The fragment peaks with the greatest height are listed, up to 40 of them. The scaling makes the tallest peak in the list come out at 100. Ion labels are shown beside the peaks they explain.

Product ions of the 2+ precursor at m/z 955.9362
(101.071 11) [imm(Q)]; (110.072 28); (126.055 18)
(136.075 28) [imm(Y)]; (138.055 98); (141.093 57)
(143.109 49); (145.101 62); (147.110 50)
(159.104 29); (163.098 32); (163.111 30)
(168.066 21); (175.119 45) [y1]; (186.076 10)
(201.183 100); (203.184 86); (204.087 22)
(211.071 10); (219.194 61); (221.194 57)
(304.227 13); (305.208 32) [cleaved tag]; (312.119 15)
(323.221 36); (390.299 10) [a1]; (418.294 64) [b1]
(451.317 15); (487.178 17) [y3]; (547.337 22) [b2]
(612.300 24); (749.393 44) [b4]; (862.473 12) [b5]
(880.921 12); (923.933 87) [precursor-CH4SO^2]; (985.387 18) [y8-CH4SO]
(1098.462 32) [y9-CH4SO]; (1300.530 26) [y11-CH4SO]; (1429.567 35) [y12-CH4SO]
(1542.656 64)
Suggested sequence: [+304.2054]-LESDISAQM[+15.9949]EYC[+45.9877]R, highly likely, 90%

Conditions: The study asks how obesity changes the protein cargo of circulating small extracellular vesicles (sEVs) and how this affects breast cancer. Plasma sEVs from C57BL/6 mice fed a high fat diet or a matched control diet (4 female and 4 male each) were profiled by iTRAQ 8-plex quantitative proteomics, with all groups pooled into one labelled mixture. Sample details: organism: Mus musculus; strain: C57BL/6; material: circulating small extracellular vesicles from blood; extract: ultracentrifugation-purified small extracellular vesicles, tryptic peptides; diet: control diet and high fat diet samples mixed (iTRAQ). Enzyme used for proteolysis: trypsin. MS/MS acquired on Q Exactive.